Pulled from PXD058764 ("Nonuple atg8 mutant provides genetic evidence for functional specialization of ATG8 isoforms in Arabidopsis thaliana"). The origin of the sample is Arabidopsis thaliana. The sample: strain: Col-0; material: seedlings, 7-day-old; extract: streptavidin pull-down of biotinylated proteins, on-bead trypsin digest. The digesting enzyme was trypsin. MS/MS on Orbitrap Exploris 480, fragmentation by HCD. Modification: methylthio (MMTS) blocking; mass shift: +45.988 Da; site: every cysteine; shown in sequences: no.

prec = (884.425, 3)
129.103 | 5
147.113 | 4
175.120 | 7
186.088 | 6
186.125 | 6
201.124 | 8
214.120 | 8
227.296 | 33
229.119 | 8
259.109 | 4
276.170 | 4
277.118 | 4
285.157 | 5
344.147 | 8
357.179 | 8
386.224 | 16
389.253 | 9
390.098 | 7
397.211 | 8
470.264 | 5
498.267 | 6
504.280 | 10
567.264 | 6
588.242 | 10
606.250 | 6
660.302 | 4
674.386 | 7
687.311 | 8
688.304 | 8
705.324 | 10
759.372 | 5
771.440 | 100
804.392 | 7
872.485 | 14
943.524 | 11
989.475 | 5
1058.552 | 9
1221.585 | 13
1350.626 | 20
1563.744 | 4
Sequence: EFSNQVVGQVNVEM[Dioxidation]DATPGIDLTR - 90%
Modifications: dioxidation on M14
Monoisotopic mass: 2650.2545 Da
Precursor neutral mass: 2650.253 Da
Order taken from the database: E1-F2, S3-Q5, G8-Q9, N11-V12, G19-I20
Peaks accounted for: 175.120 y1, 276.170 y2, 389.253 y3, 504.280 y4, 674.386 y6, 771.440 y7, 386.224 y7²⁺, 872.485 y8, 943.524 y9, 1058.552 y10, 1221.585 y11, 1350.626 y12, 1563.744 y14, 277.118 b2, 606.250 b5, 705.324 b6, 804.392 b7, 989.475 b9, 186.125 y3-H2O²⁺, 259.109 b2-H2O, 588.242 b5-H2O, 687.311 b6-H2O, 186.088 internal GQ, 201.124 internal VE-CO, 214.120 internal VN, 229.119 internal VE, 285.157 internal VGQ